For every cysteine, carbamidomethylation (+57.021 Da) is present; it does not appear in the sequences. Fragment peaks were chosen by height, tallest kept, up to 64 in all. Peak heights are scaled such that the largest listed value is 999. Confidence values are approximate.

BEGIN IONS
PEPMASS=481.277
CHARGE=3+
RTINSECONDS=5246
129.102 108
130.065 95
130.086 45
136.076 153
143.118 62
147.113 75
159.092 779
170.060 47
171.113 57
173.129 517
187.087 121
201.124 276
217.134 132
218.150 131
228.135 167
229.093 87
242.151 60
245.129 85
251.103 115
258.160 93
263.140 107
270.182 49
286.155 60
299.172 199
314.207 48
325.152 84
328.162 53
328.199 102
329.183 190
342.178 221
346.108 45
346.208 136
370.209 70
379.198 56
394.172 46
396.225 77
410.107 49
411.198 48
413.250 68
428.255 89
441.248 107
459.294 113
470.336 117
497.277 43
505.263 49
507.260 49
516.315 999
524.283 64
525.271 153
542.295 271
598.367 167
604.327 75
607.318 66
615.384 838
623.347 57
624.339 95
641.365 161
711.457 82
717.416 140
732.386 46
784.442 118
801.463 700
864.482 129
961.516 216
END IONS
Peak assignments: {"y1": 147.113, "y2": 218.150, "y3": 346.208, "y4": 459.294, "y5": 516.315, "y6": 615.384, "y7": 801.463, "b2": 201.124, "b3": 314.207, "b4": 428.255, "b5": 542.295, "b6": 641.365, "y1-18": 129.102, "y1-17": 130.086, "y3-18": 328.199, "y3-17": 329.183, "y7-17": 784.442, "b5-18": 524.283, "b5-17": 525.271, "b6-18": 623.347, "b6-17": 624.339, "a2": 173.129, "int(GL-28)": 143.118, "int(GL)": 171.113, "int(LN)": 228.135, "int(NN)": 229.093, "int(LQ)": 242.151, "int(VW-28)": 258.160, "int(VGL)": 270.182, "int(VW)": 286.155, "int(GLQ)": 299.172, "int(NNV)": 328.162, "int(LNN)": 342.178, "int(GLQA)": 370.209, "int(VLNN)": 441.248, "imm. W": 159.092}
Leading candidate: TVLNNVWVGLQAK - 0.99
Modifications: none | Calculated mass: 1440.8089 Da | Explained intensity: 75% | Cleavages seen: 11 of 12 | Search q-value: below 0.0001 | Measured neutral mass: 1440.809 Da | Order not shown by the fragments: T1-V2

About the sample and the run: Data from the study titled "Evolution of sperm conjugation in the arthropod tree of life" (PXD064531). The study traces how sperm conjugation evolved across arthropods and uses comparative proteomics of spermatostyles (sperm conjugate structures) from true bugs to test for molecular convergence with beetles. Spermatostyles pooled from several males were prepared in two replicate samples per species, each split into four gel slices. Recorded for this sample: organism: Cuerna striata; material: spermatostyles (pooled from several males); extract: SDS-PAGE gel slice, in-gel tryptic digest; fraction: gel slice 4. The digesting enzyme was trypsin. The instrument in this experiment was Orbitrap Fusion Lumos.